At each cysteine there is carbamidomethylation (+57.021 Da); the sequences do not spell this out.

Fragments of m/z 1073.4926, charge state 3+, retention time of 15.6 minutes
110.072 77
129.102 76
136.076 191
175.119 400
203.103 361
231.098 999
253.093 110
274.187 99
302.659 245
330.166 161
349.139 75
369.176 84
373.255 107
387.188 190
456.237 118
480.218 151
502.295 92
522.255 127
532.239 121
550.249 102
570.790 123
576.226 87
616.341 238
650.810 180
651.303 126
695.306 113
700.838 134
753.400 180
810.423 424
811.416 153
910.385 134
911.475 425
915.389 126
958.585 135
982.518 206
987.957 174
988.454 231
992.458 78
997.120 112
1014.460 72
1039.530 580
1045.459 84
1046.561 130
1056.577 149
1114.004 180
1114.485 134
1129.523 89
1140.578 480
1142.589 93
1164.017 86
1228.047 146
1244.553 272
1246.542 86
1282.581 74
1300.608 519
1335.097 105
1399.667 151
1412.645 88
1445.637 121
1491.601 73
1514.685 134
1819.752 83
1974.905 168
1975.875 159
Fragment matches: Imm-H at 110.072, Imm-Y at 136.076, y1 at 175.119, a2 at 203.103, b2 at 231.098, int HD at 253.093, y2 at 274.187, b3 at 330.166, b4-18 at 369.176, y3 at 373.255, b4 at 387.188, y8^2 at 456.237, int HNEV at 480.218, y4 at 502.295, a5 at 522.255, b5-18 at 532.239, b5 at 550.249, y11^2 at 570.790, int PAYED at 576.226, y5 at 616.341, y12^2 at 650.810, y6 at 753.400, y7 at 810.423, b17^2 at 910.385, y8 at 911.475, y9 at 982.518, y18^2 at 987.957, y18^2 M+1 at 988.454, b10 at 992.458, y10 at 1039.530, y19^2 at 1045.459, y20^2 at 1114.004, b11 at 1129.523, y11 at 1140.578, b12 at 1244.553, y12-18 at 1282.581, y12 at 1300.608, y25^2 at 1335.097, y13 at 1399.667, b14 at 1412.645, y14 at 1514.685, b17 at 1819.752, y18 at 1974.905
Matches:
  TEVGYSQGAVHDPAYEDVCTGATGHNEVVR [0.99]
Monoisotopic mass: 3217.4371 Da
Matched intensity: 78%
Bonds covered: 22 of 29
Species: Brachypodium distachyon
Observed mass: 3217.456 Da
Residues whose order the peaks leave open: T1-E2, S6-V10, P13-A14, Y15-E16

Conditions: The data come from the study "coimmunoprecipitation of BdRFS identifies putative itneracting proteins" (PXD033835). Organism of origin: Brachypodium distachyon. Sample conditions: material: leaf; health: healthy; extract: co-immunoprecipitation eluate, in-gel trypsin digest. Protease for the digest: trypsin. Spectra were recorded on Q Exactive HF using HCD fragmentation.